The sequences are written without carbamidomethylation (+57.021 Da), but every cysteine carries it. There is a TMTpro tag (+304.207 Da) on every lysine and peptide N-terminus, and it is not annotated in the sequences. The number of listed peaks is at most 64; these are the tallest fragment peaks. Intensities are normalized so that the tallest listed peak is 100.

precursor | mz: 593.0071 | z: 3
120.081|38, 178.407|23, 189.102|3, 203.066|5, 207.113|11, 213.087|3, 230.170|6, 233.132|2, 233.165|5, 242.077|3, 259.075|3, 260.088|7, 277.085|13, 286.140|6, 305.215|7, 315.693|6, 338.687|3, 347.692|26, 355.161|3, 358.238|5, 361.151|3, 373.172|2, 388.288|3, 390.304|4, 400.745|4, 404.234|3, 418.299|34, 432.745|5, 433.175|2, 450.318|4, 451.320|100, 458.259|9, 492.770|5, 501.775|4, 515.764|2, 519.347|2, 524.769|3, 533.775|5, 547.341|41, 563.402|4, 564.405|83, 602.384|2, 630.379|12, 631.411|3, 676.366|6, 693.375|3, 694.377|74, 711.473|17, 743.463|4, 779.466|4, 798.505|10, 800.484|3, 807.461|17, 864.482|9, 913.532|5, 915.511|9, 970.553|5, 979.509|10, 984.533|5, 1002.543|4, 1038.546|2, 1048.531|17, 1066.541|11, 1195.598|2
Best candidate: LEM[Oxidation]LGDSFLK, confident
Mods: oxidation on M3 | Molecular formula: C68[13C]14H135N13[15N]4O23S | Theoretical neutral mass: 1775.9989 Da | Precursor mass error: +0.3 ppm | Bonds covered: 9 of 9 | Protein match: Endoribonuclease Dicer (DICER1, Q9UPY3) | Organism: Homo sapiens | Stretches of unproven order: none
Identified fragments: 451.320 y1; 564.405 y2; 711.473 y3; 798.505 y4; 913.532 y5; 970.553 y6; 418.299 b1; 547.341 b2; 694.377 b3; 807.461 b4; 864.482 b5; 979.509 b6; 1066.541 b7; 630.379 b3-64; 676.366 b3-18; 743.463 b4-64; 800.484 b5-64; 915.511 b6-64; 1002.543 b7-64; 1048.531 b7-18; 1195.598 b8-18; 390.304 a1; 519.347 a2; 779.466 a4; 1038.546 a7; 203.066 int. DS; 242.077 int. GDS-18; 259.075 int. EM[Oxidation]-18; 260.088 int. GDS; 277.085 int. EM[Oxidation]; 286.140 int. LGD; 373.172 int. LGDS; 433.175 int. M[Oxidation]LGD; 120.081 immonium F; 305.215 whole tag

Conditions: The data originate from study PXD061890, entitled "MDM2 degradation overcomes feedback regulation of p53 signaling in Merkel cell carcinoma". Taxon: Homo sapiens. Peptides were generated by digestion with trypsin. Spectra were acquired by HCD fragmentation; the instrument was Orbitrap Fusion Lumos.